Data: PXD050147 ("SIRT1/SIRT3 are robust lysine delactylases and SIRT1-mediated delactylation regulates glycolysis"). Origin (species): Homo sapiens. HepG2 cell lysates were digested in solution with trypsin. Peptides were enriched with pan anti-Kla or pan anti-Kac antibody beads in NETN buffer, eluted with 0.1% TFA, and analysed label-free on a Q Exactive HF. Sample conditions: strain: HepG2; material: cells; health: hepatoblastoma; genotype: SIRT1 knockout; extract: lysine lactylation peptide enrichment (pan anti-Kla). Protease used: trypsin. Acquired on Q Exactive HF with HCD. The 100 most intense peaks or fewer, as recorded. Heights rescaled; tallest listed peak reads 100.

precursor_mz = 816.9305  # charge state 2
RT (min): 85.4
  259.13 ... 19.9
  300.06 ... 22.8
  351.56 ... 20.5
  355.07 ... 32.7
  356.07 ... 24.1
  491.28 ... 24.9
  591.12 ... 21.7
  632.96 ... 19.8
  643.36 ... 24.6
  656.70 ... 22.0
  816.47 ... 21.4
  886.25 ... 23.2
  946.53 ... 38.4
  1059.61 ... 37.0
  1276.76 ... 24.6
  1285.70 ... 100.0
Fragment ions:
m/z 491.28: y4
m/z 946.53: y8
m/z 1059.61: y9 +I
m/z 1285.70: y11 +PE
m/z 643.36: y11²⁺
Peptide candidates:
* ISM(ox)PEIDLNLK(lac)GSK, 35%
Precursor neutral mass: 1631.846 Da